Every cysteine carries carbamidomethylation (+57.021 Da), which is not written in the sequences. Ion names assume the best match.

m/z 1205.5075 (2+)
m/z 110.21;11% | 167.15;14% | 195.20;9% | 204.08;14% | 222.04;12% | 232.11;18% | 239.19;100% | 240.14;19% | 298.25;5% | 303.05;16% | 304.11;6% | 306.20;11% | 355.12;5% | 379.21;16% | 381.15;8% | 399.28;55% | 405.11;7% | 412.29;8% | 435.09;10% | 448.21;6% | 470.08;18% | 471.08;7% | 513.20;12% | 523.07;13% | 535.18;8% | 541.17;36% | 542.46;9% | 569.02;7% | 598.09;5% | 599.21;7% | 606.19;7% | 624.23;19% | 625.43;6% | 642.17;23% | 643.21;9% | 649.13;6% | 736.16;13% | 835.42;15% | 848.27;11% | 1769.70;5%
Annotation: y2+ +GR at 232.11, y4+ +SE at 448.21, y5+ +S at 535.18, y6+ +N at 649.13, y7+ +S at 736.16, y8+ +V at 835.42, b2+ +TH at 239.19, b3+ +C at 399.28, b4+ +A at 470.08, b5+ +A at 541.17, b6+ +T at 642.17, b2-NH3+ at 222.04, b3-H2O+ at 381.15, b5-H2O+ at 523.07, b6-H2O+ at 624.23, a5+ at 513.20, immonium H at 110.21, b4+ M+1 at 471.08, b6+ M+1 at 643.21
Top candidate: THCAATPSSSEDTETVSNSSEGR, probability 99%
Calculated mass: 2408.9986 Da
Error: +0.7 ppm
Share of listed intensity explained: 67%
Precursor neutral mass: 2409.000 Da

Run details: Digest: trypsin. Spectrometer: Orbitrap Fusion Lumos. Low-resolution MS/MS; allow 0.5 m/z on fragment masses.